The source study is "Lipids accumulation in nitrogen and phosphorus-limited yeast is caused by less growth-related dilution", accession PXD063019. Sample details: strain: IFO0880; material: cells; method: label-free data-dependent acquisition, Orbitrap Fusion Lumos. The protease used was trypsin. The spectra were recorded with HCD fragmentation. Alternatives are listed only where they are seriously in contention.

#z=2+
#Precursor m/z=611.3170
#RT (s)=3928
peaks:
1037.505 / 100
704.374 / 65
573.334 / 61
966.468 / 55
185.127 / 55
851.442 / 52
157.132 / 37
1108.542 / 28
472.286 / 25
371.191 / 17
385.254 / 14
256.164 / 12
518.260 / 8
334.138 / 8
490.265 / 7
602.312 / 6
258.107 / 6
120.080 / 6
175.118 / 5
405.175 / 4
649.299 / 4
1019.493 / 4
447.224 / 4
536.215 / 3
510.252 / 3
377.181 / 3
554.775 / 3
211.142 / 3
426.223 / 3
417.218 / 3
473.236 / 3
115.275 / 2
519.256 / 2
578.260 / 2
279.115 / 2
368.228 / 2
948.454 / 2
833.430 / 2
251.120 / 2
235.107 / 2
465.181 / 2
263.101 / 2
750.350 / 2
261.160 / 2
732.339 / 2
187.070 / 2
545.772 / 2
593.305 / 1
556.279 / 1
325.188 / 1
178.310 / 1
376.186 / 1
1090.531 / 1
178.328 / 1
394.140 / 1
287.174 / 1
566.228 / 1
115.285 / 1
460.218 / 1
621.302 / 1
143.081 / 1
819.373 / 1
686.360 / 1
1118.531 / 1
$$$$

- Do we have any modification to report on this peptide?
  None.

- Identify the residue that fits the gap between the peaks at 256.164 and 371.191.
  The residue mass of aspartate (D) is 115.027, which matches the gap of 115.027.

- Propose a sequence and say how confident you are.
  LAADFMTSPLR
Estimated confidence: 0.99
Could also be: nothing close

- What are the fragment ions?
  1037.505 → y9
704.374 → y6
573.334 → y5
966.468 → y8
185.127 → b2
851.442 → y7
157.132 → a2
1108.542 → y10
472.286 → y4
371.191 → b4
385.254 → y3
256.164 → b3
518.260 → b5
334.138 → internal ADF
490.265 → a5
602.312 → prec-H2O^2+
258.107 → internal AAD
120.080 → Imm-F
175.118 → y1
405.175 → internal AADF
649.299 → b6
1019.493 → y9-H2O
510.252 → y9-H2O^2+
554.775 → y10^2+
211.142 → internal PL
426.223 → y7^2+
417.218 → y7-H2O^2+
519.256 → y9^2+
279.115 → internal FM
368.228 → y3-NH3
948.454 → y8-H2O
833.430 → y7-H2O
251.120 → internal FM-CO
235.107 → internal DF-CO
465.181 → internal ADFM
263.101 → internal DF
750.350 → b7
732.339 → b7-H2O
187.070 → internal AD
545.772 → y10-H2O^2+
1090.531 → y10-H2O
394.140 → internal DFM
621.302 → a6
143.081 → internal AA
819.373 → b8-H2O
686.360 → y6-H2O

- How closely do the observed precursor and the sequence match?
  Taking 611.3184 as the calculated m/z, the error equals -2.4 ppm.

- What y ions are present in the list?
  y1, y3, y4, y5, y6, y7, y8, y9 and y10.